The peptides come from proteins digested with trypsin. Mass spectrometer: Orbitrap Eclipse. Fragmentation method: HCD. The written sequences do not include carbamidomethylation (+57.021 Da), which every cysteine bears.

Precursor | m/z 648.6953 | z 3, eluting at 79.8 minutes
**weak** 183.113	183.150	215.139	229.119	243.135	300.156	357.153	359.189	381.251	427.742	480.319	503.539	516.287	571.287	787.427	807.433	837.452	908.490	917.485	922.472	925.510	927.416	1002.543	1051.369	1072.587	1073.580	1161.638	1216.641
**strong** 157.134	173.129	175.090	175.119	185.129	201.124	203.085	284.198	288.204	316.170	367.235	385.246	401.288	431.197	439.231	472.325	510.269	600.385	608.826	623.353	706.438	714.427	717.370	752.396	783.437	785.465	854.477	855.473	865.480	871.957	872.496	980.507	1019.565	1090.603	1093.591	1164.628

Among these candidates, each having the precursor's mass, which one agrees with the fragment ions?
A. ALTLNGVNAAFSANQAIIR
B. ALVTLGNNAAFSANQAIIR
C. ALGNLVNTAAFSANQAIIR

Select B (ALVTLGNNAAFSANQAIIR).

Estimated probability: 99%
Assignments:
y1 175.12
y2 288.20
y3 401.29
y4 472.33
y5 600.39
y6 714.43
y7 785.47
y8 872.50
y9 1019.57
y10 1090.60
y11 1161.64
b2 185.13
b3 284.20
b4 385.25
b8 783.44
b9 854.48
b10 925.51
b11 1072.59
y8-NH3 855.47
y8-H2O²⁺ 427.74
y9-NH3 1002.54
y10-NH3 1073.58
y17-NH3²⁺ 871.96
b4-H2O 367.24
b5-H2O 480.32
b9-NH3 837.45
b10-NH3 908.49
a2 157.13
internal VT-CO 173.13
internal VT-H2O 183.11
internal VT 201.12
internal TL 215.14
internal GNNA 357.15